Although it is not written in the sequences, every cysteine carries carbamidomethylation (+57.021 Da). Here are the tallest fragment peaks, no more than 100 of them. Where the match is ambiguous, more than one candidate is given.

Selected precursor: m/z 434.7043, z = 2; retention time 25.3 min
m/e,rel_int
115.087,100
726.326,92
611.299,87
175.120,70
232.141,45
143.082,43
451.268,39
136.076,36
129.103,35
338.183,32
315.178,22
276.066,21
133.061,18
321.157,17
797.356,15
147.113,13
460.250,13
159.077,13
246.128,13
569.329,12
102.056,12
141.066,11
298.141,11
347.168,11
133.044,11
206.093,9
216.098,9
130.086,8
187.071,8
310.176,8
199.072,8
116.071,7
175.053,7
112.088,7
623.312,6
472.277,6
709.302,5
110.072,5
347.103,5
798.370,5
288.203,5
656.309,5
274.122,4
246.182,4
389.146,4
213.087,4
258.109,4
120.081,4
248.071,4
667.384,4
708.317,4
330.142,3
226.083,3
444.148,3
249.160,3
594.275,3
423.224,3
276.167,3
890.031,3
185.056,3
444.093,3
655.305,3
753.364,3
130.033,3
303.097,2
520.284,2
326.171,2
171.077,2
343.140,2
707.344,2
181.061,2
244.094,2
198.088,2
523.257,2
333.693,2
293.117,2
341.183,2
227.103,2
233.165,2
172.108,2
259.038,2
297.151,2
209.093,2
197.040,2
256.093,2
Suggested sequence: AADCLYR
Chance of being right: 99%
Chemical formula: C36H57N11O12S; Calculated monoisotopic mass: 867.3909 Da; Residues whose order the peaks leave open: none
Assigned peaks: y1 175.12, y2 338.18, y3 451.27, y4 611.30, y5 726.33, y6 797.36, b2 143.08, b3 258.11, y2-NH3 321.16, y4-NH3 594.28, y5-H2O 708.32, y5-NH3 709.30, a2 115.09, int AD-CO 159.08, int AD 187.07, int CL-CO 246.13, int DC-CO 248.07, int CL 274.12, int DC 276.07, int ADC 347.10, imm(R-NH3) 112.09, imm(C(cam)) 133.04, imm(Y) 136.08

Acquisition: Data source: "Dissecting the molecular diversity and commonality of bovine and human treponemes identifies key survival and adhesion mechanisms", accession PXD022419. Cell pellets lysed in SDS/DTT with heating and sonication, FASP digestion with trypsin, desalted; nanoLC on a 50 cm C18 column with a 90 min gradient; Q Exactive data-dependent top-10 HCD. Conditions of this sample: material: cell pellet. Protein digestion was performed with trypsin. Which instrument? Q Exactive.